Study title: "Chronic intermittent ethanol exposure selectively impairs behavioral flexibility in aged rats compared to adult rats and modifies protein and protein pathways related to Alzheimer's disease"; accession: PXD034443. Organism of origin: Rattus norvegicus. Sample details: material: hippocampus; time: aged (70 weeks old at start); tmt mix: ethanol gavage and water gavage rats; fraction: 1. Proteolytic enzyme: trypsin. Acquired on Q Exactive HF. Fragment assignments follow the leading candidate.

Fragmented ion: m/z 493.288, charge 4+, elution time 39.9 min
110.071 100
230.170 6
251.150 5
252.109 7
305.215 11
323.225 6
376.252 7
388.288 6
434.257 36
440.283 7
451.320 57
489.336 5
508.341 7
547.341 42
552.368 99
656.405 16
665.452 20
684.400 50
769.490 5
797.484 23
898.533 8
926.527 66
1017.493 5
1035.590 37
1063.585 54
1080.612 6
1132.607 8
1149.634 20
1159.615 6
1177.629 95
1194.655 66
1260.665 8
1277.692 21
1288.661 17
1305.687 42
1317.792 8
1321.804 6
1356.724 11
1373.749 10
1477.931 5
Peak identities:
imm H: 110.07
int LH: 251.15
int HN: 252.11
intact tag: 305.22
b1: 434.26
y1: 451.32
b2: 547.34
y2: 552.37
a3: 656.41
y3: 665.45
b3: 684.40
a4: 769.49
b4: 797.48
a5: 898.53
b5: 926.53
a6: 1035.59
b6: 1063.59
a7: 1149.63
b7-18: 1159.62
b7: 1177.63
a8: 1277.69
b8-17: 1288.66
b8: 1305.69
Top candidate: [+304.2071]-ELHLEHNQLTK[+304.2071] - high
PTMs: a TMTpro tag on the N-terminus and a TMTpro tag on K11 | Calculated monoisotopic mass: 1969.1242 Da | Bonds covered: 10 of 10 | From protein: Leucine-rich repeat transmembrane neuronal protein 2 (Lrrtm2, D4A7P2) | Taxon: Rattus norvegicus | Neutral mass: 1969.123 Da | Order not shown by the fragments: none